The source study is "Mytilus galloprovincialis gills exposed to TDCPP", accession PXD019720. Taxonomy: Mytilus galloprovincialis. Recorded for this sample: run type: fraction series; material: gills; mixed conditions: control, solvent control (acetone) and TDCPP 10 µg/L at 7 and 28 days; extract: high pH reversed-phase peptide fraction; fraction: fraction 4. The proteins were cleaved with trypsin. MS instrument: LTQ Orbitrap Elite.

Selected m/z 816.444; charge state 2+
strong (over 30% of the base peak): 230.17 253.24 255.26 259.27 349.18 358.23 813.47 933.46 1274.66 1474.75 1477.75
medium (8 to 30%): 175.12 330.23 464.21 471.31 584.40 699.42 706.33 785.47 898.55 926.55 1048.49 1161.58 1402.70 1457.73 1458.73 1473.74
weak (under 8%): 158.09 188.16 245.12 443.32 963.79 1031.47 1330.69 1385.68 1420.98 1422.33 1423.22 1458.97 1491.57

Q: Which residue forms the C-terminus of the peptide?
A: Arginine, symbol R.

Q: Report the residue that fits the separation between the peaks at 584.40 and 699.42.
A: It works out to 115.02, which fits aspartate (D) (residue mass 115.03).

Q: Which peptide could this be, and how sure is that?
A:
1. [TMT6plex]-QLIDNILEDSSR [99%]

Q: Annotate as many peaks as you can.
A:
  158.09 y1-NH3+
  175.12 y1+
  230.17 cleaved tag
  245.12 y2-NH3+
  330.23 a1+
  349.18 y3+
  358.23 b1+
  443.32 a2+
  464.21 y4+
  471.31 b2+
  584.40 b3+
  699.42 b4+
  706.33 y6+
  785.47 a5+
  813.47 b5+
  898.55 a6+
  926.55 b6+
  933.46 y8+
  1031.47 y9-NH3+
  1048.49 y9+
  1161.58 y10+
  1274.66 y11+

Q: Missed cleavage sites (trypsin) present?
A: Missed cleavages: none.

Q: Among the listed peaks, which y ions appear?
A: y1, y3, y4, y6, y8, y9, y10 and y11.

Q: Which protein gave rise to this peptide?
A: Tektin (MGAL_10B089700, A0A8B6FPY5), residues 282 to 293.